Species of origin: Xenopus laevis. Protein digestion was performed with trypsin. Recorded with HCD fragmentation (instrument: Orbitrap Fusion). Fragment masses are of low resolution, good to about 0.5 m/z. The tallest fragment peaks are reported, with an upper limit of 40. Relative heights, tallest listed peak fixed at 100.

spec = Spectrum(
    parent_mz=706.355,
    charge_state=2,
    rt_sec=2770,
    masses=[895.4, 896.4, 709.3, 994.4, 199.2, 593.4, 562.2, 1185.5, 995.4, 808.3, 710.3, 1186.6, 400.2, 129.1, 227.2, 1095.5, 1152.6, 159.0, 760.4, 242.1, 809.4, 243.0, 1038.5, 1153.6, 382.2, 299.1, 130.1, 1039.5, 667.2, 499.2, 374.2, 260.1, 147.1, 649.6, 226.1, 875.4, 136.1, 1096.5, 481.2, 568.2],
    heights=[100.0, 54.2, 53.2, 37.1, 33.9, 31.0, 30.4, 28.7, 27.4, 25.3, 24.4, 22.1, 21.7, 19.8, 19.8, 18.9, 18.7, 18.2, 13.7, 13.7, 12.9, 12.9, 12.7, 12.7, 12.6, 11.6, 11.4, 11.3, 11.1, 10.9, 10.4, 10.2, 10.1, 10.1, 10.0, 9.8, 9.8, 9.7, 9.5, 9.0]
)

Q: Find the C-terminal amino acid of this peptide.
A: Arginine, i.e. R.

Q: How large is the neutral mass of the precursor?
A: Subtract 1.00728 from the m/z and multiply the result by 2: 1410.695 Da.

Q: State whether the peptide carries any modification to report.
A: Nope.

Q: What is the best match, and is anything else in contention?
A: TGTGTVSVFGMQAR
Chance of being right: 99%
Close rivals: nothing close

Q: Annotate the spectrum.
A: {"b2": 159.0, "b3-H2O": 242.1, "b3": 260.1, "b4-H2O": 299.1, "y3": 374.2, "b5-H2O": 400.2, "b6-H2O": 499.2, "y5": 562.2, "y6": 709.3, "y6+i": 710.3, "y7": 808.3, "y7+i": 809.4, "y8": 895.4, "y8+i": 896.4, "y9": 994.4, "y9+i": 995.4, "b11": 1038.5, "y10": 1095.5, "y10+i": 1096.5, "y11": 1152.6, "y11+i": 1153.6}

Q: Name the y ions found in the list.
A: y3, y5, y6, y7, y8, y9, y10 and y11.

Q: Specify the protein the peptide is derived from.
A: Thymidylate synthase (tyms.L, A1L2V6), residues 47 to 60.

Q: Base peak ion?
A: m/z 895.4 = y8; the last 8 residues (SVFGMQAR), charge 1+.